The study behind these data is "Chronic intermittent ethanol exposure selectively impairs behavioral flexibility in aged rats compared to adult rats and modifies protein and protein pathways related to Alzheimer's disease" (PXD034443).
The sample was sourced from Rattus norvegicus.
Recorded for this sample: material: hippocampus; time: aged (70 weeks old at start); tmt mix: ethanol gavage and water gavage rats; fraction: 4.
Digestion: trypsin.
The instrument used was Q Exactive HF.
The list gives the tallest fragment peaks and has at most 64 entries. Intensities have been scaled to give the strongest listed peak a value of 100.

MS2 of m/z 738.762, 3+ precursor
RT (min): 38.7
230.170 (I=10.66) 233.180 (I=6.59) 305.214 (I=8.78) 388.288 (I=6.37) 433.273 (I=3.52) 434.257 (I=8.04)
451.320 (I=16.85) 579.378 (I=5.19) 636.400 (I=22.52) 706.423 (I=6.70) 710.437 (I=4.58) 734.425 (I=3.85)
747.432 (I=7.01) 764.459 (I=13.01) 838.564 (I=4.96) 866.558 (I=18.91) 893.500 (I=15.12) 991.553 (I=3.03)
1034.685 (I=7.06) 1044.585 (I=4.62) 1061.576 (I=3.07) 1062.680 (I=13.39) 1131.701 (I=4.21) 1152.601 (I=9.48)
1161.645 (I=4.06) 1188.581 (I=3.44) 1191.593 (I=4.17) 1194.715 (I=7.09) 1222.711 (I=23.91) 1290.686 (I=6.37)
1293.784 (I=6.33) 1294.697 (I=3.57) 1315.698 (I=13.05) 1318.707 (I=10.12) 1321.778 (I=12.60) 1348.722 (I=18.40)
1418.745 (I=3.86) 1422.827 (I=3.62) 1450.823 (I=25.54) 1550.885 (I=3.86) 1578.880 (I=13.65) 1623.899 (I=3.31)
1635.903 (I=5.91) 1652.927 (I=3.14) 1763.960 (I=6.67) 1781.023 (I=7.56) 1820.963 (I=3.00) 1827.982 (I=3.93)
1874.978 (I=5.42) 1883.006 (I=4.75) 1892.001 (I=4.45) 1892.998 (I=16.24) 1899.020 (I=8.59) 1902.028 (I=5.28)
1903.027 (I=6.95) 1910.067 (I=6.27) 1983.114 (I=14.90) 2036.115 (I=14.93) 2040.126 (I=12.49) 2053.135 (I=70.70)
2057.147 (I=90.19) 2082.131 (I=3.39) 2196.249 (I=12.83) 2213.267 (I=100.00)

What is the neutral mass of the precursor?
First m/z − 1.00728, then × 3: 2213.264 Da.

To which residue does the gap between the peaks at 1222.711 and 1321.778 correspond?
Gap 99.067: valine (V), residue mass 99.068.

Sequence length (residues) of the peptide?
Residue count: 11.

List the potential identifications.
  (+304.21)-EK(+304.21)PVC(+57.02)VEQGQK(+304.21) (confidence 99%)

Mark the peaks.
b7 1450.823; b5 1222.711; y3 636.400; b2 866.558; y9 1348.722; y1 451.320; y5 893.500; b8 1578.880; b4 1062.680; y4 764.459; b6 1321.778; y7 1152.601; whole tag 305.214; b1 434.257; y10 1781.023; a5 1194.715; a4 1034.685; y4-NH3 747.432; b10 1763.960; a6 1293.784; b9 1635.903; y2 579.378; a2 838.564; a8 1550.885; a7 1422.827